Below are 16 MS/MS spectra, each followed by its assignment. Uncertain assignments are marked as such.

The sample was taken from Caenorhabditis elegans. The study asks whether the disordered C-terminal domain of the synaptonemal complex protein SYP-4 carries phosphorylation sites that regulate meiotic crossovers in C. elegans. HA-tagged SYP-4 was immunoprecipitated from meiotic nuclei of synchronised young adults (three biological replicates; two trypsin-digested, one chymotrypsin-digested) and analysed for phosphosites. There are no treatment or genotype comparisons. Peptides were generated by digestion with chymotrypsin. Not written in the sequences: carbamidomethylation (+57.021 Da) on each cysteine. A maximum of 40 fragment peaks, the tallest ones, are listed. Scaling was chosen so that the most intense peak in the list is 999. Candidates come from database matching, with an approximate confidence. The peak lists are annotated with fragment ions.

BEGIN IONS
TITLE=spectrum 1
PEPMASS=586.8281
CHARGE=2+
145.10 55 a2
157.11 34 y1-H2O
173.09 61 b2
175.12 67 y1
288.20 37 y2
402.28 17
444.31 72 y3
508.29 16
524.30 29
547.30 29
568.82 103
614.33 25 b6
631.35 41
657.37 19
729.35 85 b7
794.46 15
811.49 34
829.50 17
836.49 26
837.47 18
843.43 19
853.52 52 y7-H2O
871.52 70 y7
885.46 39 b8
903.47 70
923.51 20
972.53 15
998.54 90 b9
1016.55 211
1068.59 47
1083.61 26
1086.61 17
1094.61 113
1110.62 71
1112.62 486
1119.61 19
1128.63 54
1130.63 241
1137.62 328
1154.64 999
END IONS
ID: TAEGVRDRIR
Est. probability: 99%
Theoretical neutral mass: 1171.6422 Da
Error: -0.4 ppm
Species: Caenorhabditis elegans
Cleavage: one end was not made by the enzyme

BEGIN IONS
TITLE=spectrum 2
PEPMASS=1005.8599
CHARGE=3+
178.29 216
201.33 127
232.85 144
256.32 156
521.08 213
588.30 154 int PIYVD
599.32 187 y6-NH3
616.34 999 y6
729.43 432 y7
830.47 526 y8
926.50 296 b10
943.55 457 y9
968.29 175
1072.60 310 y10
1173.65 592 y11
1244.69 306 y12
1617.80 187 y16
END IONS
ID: LGASDGKPSLPIYVDNGSATEITLPTGSVR
Est. probability: 90%
Theoretical neutral mass: 3014.5560 Da
Error: +0.6 ppm
Species: Caenorhabditis elegans
Cleavage: one end was not made by the enzyme

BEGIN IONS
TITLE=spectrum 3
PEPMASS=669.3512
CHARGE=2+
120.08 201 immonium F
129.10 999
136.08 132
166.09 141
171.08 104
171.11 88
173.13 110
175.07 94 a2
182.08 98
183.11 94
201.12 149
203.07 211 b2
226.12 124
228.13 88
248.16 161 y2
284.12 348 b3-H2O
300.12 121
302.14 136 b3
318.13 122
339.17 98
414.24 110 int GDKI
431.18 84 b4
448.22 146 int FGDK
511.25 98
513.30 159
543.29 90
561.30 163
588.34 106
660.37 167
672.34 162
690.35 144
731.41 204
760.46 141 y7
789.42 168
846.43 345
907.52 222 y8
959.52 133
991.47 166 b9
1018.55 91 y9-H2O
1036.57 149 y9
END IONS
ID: DSVEFGDKIVKT
Est. probability: 99%
Theoretical neutral mass: 1336.6874 Da
Error: +0.3 ppm
Species: Caenorhabditis elegans
Cleavage: one end was not made by the enzyme

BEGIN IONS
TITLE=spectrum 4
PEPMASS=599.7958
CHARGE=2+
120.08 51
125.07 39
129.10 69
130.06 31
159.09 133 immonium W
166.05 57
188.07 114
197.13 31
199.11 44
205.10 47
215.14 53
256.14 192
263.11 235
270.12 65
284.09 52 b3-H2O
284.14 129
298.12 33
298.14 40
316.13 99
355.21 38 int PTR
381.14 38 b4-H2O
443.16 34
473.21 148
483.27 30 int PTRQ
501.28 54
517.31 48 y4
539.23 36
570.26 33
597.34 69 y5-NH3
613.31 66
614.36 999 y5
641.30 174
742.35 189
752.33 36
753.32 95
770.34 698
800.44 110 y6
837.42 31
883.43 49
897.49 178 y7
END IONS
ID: EGDPWPTRQL
Est. probability: 90%
Theoretical neutral mass: 1197.5778 Da
Error: -0.7 ppm
Species: Caenorhabditis elegans
Cleavage: one end was not made by the enzyme

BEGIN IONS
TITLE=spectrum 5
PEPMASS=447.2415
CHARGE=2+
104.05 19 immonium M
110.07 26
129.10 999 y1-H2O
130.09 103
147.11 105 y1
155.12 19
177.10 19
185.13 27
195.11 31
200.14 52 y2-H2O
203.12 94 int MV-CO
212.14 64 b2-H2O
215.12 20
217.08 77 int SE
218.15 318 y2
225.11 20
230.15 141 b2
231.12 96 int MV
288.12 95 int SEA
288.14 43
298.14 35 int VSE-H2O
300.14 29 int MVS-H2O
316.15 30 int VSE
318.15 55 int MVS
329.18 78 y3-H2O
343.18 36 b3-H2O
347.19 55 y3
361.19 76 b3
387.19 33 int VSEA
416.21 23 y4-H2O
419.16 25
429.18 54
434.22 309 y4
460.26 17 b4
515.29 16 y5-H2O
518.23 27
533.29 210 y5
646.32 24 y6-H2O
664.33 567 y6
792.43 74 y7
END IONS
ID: TKMVSEAK
Est. probability: 99%
Theoretical neutral mass: 892.4688 Da
Error: -0.4 ppm
Species: Caenorhabditis elegans
Cleavage: one end was not made by the enzyme

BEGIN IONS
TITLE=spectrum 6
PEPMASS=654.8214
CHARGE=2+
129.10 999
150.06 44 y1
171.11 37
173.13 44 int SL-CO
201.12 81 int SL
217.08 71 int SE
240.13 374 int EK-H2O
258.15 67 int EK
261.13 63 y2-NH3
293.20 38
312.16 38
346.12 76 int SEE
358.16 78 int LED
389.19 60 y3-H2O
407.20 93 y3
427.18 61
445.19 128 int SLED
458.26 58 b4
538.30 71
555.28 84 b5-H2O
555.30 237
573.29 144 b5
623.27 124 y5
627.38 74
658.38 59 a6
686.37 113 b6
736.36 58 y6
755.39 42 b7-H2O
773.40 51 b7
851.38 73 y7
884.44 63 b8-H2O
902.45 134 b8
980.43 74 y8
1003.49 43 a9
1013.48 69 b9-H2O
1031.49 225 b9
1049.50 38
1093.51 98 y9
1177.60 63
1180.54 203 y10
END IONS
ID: KSLEDISEEKM
Est. probability: 99%
Theoretical neutral mass: 1307.6279 Da
Error: +0.3 ppm
Species: Caenorhabditis elegans
Cleavage: one end was not made by the enzyme

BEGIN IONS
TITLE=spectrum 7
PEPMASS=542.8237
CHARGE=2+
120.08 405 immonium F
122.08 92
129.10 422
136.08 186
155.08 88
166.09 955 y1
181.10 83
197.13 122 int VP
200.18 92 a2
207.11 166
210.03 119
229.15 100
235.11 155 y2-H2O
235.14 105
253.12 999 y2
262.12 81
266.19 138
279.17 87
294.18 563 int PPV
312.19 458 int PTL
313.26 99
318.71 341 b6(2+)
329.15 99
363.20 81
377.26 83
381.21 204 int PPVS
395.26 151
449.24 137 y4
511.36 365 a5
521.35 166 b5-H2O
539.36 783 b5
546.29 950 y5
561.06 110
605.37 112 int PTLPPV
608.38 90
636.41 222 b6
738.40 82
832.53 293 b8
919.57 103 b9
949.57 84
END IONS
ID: KVPTLPPVSF
Est. probability: 90%
Theoretical neutral mass: 1083.6328 Da
Error: +0.0 ppm
Species: Caenorhabditis elegans
Cleavage: one end was not made by the enzyme

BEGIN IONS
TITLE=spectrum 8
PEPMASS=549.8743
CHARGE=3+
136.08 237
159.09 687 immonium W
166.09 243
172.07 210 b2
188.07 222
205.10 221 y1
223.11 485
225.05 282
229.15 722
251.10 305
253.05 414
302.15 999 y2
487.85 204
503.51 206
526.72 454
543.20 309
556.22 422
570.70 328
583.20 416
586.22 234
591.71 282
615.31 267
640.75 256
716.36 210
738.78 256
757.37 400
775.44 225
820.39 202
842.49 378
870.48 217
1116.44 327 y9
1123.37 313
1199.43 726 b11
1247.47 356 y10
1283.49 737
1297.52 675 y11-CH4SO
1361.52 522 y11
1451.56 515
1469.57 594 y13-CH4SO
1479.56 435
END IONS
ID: NGDNMLEVSSNM[+15.9949]PW with a calcium ion in place of two protons (+37.947 Da); the site is not settled
Est. probability: 80%
Other possibilities: NGDNM[+15.9949]LEVSSNMPW with a calcium ion in place of two protons (+37.947 Da); the site is not settled, 10%
The site of the modification is ambiguous.
Species: Caenorhabditis elegans

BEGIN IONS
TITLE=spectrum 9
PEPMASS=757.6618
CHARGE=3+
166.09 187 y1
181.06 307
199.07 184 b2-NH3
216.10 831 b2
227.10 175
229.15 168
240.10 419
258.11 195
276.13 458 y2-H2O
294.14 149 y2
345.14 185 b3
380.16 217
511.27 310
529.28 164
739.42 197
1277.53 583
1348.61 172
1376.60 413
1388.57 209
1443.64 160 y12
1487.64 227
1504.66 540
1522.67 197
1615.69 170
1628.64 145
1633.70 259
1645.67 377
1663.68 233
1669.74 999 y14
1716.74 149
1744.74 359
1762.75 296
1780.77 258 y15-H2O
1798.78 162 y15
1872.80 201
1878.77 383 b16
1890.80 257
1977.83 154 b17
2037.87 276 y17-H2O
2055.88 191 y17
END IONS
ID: SQEQEPEIVEKQADNDVQF with a calcium ion in place of two protons (+37.947 Da); the site is not settled
Est. probability: 40%
Other possibilities: something else, 60%

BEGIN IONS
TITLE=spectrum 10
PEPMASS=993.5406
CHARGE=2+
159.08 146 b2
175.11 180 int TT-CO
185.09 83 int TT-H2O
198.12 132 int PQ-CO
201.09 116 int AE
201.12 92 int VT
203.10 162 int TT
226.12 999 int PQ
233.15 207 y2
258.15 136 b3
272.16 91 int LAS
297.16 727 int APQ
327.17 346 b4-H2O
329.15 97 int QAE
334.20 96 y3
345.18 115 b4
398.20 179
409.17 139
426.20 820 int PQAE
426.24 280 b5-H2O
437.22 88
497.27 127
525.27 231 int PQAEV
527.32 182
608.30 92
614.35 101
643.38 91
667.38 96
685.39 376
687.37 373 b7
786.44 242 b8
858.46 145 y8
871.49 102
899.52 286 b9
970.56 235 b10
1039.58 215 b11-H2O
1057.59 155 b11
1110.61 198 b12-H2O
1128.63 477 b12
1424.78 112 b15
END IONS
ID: SAVSVKDVLASAPQAEVTTL
Est. probability: 99%
Theoretical neutral mass: 1985.0681 Da
Error: -0.7 ppm
Species: Caenorhabditis elegans
Cleavage: one end was not made by the enzyme

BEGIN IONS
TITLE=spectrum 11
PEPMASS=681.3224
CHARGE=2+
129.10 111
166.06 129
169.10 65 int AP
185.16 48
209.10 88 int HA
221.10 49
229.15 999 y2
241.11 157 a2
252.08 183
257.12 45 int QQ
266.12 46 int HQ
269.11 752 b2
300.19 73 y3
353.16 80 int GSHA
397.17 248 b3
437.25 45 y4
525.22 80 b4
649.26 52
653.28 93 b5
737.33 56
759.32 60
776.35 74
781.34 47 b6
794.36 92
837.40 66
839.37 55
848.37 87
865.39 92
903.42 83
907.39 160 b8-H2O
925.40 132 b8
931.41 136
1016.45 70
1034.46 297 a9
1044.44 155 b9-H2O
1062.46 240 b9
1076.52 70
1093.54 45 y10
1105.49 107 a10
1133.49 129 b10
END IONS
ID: MHQQQQGSHAPL
Est. probability: 99%
Theoretical neutral mass: 1360.6306 Da
Error: -0.3 ppm
Species: Caenorhabditis elegans
Cleavage: one end was not made by the enzyme

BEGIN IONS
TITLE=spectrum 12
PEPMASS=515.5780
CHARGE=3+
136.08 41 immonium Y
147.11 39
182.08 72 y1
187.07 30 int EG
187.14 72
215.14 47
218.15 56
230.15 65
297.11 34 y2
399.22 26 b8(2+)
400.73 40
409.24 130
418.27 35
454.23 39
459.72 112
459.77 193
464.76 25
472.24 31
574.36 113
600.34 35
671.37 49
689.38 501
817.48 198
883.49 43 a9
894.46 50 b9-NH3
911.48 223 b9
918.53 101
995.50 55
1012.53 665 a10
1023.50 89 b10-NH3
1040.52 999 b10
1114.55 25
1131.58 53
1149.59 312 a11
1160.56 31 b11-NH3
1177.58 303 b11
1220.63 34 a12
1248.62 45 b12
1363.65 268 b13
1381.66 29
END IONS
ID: RGIREGGANEHADY
Est. probability: 90%
Theoretical neutral mass: 1543.7128 Da
Error: -0.4 ppm
Species: Caenorhabditis elegans
Cleavage: one end was not made by the enzyme

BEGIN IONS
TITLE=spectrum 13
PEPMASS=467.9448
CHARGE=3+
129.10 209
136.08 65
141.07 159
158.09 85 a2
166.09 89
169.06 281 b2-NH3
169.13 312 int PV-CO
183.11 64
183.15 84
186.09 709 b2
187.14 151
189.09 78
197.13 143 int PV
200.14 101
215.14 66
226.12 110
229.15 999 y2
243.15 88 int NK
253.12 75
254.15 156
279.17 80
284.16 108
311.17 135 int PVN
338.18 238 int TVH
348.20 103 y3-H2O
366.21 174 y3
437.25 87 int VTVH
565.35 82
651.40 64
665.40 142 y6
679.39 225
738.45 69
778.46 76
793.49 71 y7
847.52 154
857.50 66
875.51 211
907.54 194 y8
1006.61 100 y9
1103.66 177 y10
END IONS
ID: ANLPVNKVTVHPL
Est. probability: 99%
Theoretical neutral mass: 1400.8140 Da
Error: -1.0 ppm
Species: Caenorhabditis elegans
Cleavage: one end was not made by the enzyme

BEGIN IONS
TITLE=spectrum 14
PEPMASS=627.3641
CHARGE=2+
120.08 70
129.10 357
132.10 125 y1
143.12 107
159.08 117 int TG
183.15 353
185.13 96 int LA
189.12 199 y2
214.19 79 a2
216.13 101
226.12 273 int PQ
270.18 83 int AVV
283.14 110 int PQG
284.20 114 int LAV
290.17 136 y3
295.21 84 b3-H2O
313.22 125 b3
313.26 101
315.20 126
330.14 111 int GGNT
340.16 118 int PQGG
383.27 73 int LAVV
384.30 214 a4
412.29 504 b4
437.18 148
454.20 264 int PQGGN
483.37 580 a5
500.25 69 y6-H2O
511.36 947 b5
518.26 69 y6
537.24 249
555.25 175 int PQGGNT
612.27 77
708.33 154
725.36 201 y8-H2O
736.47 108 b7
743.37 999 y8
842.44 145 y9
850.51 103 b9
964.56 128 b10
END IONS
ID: KLAVVPQGGNTGL
Est. probability: 99%
Theoretical neutral mass: 1252.7139 Da
Error: -0.2 ppm
Species: Caenorhabditis elegans
Cleavage: one end was not made by the enzyme

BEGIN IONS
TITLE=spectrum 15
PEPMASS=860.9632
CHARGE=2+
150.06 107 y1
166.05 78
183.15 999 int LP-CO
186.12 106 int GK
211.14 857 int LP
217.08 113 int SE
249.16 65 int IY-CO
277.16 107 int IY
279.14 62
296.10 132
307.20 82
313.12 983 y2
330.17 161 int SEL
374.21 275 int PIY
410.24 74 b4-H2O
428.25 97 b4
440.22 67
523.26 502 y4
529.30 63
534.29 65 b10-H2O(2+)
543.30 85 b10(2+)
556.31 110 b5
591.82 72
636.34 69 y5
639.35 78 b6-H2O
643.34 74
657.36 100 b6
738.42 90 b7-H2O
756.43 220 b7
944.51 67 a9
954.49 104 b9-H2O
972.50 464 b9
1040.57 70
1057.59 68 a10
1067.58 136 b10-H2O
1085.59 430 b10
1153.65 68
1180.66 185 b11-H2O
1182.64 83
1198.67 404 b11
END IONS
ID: IGKEQTVSELLPIYM
Est. probability: 99%
Theoretical neutral mass: 1719.9117 Da
Error: +0.1 ppm
Species: Caenorhabditis elegans
Cleavage: one end was not made by the enzyme

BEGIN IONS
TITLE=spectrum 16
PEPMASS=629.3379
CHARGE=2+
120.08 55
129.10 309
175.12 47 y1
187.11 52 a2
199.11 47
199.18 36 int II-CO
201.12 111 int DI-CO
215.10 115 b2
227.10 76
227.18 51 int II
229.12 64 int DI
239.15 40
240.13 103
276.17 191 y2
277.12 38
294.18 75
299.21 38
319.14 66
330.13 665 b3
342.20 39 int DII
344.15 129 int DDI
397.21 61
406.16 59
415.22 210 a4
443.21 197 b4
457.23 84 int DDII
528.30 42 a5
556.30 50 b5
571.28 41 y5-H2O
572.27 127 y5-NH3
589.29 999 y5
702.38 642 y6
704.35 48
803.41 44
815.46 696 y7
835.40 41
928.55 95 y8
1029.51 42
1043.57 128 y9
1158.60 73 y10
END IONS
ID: VDDIIIPSETR
Est. probability: 99%
Theoretical neutral mass: 1256.6612 Da
Error: +0.0 ppm
Species: Caenorhabditis elegans
Cleavage: one end was not made by the enzyme